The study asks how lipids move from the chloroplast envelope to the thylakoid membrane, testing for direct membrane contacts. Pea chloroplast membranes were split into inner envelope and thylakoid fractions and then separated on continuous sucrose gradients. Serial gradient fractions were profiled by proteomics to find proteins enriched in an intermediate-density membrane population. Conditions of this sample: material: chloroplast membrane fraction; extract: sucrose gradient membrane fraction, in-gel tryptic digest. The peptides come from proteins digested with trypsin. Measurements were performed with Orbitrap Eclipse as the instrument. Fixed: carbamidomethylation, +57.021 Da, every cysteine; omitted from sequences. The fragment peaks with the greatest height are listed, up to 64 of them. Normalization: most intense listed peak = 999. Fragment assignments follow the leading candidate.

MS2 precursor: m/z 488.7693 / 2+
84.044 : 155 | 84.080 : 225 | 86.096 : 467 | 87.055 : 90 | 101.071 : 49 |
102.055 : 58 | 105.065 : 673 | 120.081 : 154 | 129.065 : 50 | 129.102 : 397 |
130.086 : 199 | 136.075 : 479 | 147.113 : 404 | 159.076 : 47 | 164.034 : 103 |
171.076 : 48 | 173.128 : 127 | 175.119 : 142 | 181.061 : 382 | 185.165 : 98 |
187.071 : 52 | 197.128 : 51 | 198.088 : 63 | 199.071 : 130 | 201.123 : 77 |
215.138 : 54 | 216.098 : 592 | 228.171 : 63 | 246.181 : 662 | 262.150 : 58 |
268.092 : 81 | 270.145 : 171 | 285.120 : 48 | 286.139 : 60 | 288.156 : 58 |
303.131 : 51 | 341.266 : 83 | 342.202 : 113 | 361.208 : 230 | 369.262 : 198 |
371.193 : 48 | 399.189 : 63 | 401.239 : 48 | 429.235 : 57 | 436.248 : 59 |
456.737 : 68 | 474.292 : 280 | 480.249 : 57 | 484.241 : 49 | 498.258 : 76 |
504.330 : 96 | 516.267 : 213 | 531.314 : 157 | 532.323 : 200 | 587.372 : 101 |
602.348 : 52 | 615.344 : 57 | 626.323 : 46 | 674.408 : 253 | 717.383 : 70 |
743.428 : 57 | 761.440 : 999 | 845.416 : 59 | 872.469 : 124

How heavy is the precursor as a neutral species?
That works out to 975.524 Da: (m/z − 1.00728) × 2.

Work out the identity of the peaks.
- 84.044: immonium Q-NH3
- 84.080: immonium K-NH3
- 86.096: immonium L/I
- 101.071: immonium Q
- 129.102: y1-H2O
- 130.086: y1-NH3
- 147.113: y1
- 173.128: internal SI-CO
- 198.088: b2-H2O
- 199.071: b2-NH3
- 201.123: internal SI
- 216.098: b2
- 228.171: y2-H2O
- 246.181: y2
- 270.145: internal SSI-H2O
- 285.120: b3-H2O
- 288.156: internal SSI
- 303.131: b3
- 342.202: internal ILD
- 361.208: y3
- 401.239: internal SSIL
- 429.235: internal SILD
- 436.248: y8-H2O 2+
- 474.292: y4
- 587.372: y5
- 674.408: y6
- 743.428: y7-H2O
- 761.440: y7
- 872.469: y8-NH3

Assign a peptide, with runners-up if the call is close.
SQSSILDVK
Match probability: 99%
Another precursor seems to contribute: RLVYTNDAGEVVK (3+, m/z 488.60): b3 369.262, y5 531.314, b4 532.323, y6 602.348